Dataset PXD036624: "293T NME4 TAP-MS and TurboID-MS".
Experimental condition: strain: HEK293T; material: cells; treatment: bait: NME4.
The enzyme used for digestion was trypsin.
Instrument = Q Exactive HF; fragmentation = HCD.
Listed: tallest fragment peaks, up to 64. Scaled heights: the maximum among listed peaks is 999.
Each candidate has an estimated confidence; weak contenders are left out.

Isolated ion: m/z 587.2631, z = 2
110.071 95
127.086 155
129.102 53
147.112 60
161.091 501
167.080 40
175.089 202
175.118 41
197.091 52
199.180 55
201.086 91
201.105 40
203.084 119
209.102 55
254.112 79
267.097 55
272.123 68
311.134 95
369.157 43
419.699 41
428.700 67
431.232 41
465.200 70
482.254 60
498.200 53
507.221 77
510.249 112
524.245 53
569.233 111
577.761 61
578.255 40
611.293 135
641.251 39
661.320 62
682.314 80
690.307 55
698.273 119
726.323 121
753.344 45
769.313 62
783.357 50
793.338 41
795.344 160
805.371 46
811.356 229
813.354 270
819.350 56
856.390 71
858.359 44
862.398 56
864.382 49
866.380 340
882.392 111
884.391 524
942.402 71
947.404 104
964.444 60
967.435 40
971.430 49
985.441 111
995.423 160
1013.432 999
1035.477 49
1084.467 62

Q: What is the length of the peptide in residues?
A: 12 residues.

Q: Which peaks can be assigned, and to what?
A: y2+ (161.091) | y9+ (858.359) | y10+ (971.430) | b2+ (203.084) | b5+ (510.249) | b6+ (611.293) | b7+ (726.323) | b8+ (813.354) | b9+ (884.391) | b10+ (1013.432) | b10++ (507.221) | b11+ (1084.467) | y3-H2O+ (272.123) | b8-H2O+ (795.344) | b9-H2O+ (866.380) | b10-H2O+ (995.423) | a2+ (175.089) | a5+ (482.254) | a9+ (856.390) | a10+ (985.441) | prec-H2O++ (578.255) | internal-AE (201.086) | imm. H (110.071)

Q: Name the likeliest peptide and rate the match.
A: AMIGHTDSAEAA
Conf.: 0.99

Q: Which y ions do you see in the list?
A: y2, y9 and y10.

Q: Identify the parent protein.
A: Nucleoside diphosphate kinase, mitochondrial (NME4, O00746), residues 122 to 133.